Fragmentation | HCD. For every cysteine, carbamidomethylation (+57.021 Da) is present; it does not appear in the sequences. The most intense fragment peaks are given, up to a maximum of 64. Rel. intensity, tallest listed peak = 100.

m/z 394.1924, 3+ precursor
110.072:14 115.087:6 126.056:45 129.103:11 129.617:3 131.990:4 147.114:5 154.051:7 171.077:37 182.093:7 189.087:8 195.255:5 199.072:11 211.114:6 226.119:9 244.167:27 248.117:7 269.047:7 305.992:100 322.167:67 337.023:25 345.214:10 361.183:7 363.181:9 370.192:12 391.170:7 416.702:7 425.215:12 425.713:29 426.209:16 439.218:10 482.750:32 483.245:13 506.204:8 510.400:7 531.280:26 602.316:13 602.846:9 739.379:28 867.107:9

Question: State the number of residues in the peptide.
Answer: A total of 11 residues.

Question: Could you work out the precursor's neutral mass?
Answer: M = (m/z − 1.00728) × 3 = 1179.555 Da.

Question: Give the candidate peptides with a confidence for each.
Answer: {"ESPQHAADTPK": "99%"}

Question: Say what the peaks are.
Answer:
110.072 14 immonium H
115.087 6 n/a
126.056 45 n/a
129.103 11 y1-H2O
129.617 3 n/a
131.990 4 n/a
147.114 5 y1
154.051 7 n/a
171.077 37 n/a
182.093 7 n/a
189.087 8 a2
195.255 5 n/a
199.072 11 b2-H2O
211.114 6 n/a
226.119 9 n/a
244.167 27 y2
248.117 7 n/a
269.047 7 n/a
305.992 100 n/a
322.167 67 y9+++
337.023 25 n/a
345.214 10 y3
361.183 7 y7-H2O++
363.181 9 PQH internal
370.192 12 y7++
391.170 7 n/a
416.702 7 n/a
425.215 12 y8-H2O++
425.713 29 y8-NH3++
426.209 16 n/a
439.218 10 n/a
482.750 32 y9++
483.245 13 n/a
506.204 8 n/a
510.400 7 n/a
531.280 26 y5
602.316 13 y6
602.846 9 n/a
739.379 28 y7
867.107 9 n/a